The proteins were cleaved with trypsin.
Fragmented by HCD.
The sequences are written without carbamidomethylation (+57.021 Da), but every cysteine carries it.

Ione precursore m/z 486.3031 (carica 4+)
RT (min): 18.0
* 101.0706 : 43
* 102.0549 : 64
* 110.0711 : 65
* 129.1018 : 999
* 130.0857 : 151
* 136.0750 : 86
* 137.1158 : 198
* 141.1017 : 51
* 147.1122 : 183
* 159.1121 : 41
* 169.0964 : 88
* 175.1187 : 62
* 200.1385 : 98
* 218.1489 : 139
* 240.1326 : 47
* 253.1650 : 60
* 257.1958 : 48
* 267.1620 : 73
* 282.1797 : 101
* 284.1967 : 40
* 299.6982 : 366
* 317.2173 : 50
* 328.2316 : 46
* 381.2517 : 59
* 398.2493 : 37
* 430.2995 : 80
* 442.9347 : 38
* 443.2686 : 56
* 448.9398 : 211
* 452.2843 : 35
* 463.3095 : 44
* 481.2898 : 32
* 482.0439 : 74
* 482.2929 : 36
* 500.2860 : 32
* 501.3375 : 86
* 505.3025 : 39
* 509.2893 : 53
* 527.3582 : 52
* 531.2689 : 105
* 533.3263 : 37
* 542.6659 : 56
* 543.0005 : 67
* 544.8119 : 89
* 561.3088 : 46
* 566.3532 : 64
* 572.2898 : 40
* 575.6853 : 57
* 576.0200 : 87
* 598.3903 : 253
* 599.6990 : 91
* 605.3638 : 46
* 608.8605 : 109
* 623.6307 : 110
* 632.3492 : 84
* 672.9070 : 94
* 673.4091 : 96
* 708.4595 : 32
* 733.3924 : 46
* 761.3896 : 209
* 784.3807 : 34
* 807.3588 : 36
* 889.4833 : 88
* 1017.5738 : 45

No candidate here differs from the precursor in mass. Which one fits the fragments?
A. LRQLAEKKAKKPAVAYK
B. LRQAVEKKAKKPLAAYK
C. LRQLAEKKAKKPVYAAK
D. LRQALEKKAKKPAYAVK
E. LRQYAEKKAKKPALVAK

Choice E (LRQYAEKKAKKPALVAK). In terms of matched b and y ions, the counts are 2 for A, 2 for B, 4 for C, 6 for D and 24 for E.

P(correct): 99%
Fragment matches: 101.0706 = imm(Q), 102.0549 = imm(E), 129.1018 = y1-H2O, 130.0857 = y1-NH3, 136.0750 = imm(Y), 141.1017 = PA-CO internal, 147.1122 = y1, 159.1121 = y3^2, 169.0964 = PA internal, 200.1385 = y2-H2O, 218.1489 = y2, 253.1650 = b2-NH3, 257.1958 = KK internal, 282.1797 = PAL internal, 284.1967 = ALV internal, 299.6982 = y6^2, 317.2173 = y3, 328.2316 = KKA internal, 398.2493 = b3, 430.2995 = y4, 448.9398 = b11^3, 452.2843 = PALVA internal, 463.3095 = y9^2, 481.2898 = b12^3, 482.0439 = precursor-NH3^4, 482.2929 = precursor-NH3^4 M+1, 500.2860 = b8-H2O^2, 501.3375 = y5, 509.2893 = b8^2, 527.3582 = y10^2, 542.6659 = b14^3, 543.0005 = b14^3 M+1, 544.8119 = b9^2, 561.3088 = b4, 575.6853 = b15^3, 576.0200 = b15^3 M+1, 598.3903 = y6, 608.8605 = b10^2, 632.3492 = b5, 672.9070 = b11^2, 673.4091 = b11^2 M+1, 733.3924 = a6, 761.3896 = b6, 889.4833 = b7, 1017.5738 = b8